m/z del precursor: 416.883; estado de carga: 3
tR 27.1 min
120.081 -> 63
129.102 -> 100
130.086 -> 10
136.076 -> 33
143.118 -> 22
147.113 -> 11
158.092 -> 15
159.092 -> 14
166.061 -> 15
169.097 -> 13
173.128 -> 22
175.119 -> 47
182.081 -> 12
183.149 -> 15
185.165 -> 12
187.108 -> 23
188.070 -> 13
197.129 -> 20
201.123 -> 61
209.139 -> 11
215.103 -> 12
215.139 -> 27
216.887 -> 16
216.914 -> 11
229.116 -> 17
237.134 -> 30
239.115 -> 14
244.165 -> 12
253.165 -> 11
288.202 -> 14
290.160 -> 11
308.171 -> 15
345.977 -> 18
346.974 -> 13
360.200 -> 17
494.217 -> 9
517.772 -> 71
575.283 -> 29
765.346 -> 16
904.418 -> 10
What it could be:
1. VDLREFENAR 0.99
Elemental formula: C53H85N17O18 | Calculated mass: 1247.6258 Da | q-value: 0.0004 | Source protein: Prohibitin (AA0117_g5155, A0A177DIE6) | Measured neutral mass: 1247.627 Da
Assignments: 175.12: y1 +R, 360.20: y3 +NA, 765.35: y6 +EFE, 517.77: y8^2 +LR, 575.28: y9^2 +D, 215.10: b2 +VD, 158.09: y1-NH3, 904.42: y7-NH3, 187.11: a2, 120.08: immonium F

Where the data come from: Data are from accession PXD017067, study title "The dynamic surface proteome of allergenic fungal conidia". Recorded for this sample: organism: Alternaria alternata; material: resting conidia. The peptides result from digestion with trypsin. MS/MS acquired on Q Exactive.